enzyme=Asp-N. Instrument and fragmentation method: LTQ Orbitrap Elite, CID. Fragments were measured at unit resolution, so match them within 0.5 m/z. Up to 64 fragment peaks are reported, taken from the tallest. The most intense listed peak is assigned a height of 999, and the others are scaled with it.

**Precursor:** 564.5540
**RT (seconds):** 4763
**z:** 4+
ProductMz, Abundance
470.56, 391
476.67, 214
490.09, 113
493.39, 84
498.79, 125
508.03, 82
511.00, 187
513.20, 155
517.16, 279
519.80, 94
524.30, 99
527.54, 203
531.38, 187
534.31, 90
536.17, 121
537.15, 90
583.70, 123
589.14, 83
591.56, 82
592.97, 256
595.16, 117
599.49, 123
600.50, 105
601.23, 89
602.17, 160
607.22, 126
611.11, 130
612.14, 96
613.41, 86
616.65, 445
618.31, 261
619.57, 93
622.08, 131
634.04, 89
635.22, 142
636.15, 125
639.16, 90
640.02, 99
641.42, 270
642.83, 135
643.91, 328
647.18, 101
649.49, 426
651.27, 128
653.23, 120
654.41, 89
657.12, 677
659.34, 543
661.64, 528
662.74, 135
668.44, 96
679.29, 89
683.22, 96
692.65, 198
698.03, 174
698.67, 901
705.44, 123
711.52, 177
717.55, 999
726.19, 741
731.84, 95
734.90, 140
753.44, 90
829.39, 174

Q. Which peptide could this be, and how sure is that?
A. DRRALIEAATSKNPKFFFGS (prob. 98%)

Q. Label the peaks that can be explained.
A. [(829.39, "y7"), (592.97, "b11(2+)"), (657.12, "b12(2+)"), (649.49, "b17(3+)"), (698.67, "b18(3+)"), (717.55, "b19(3+)")]

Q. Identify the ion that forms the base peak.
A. You are looking at b19(3+) at m/z 717.55, which corresponds to the first 19 residues (DRRALIEAATSKNPKFFFG), charge 3+.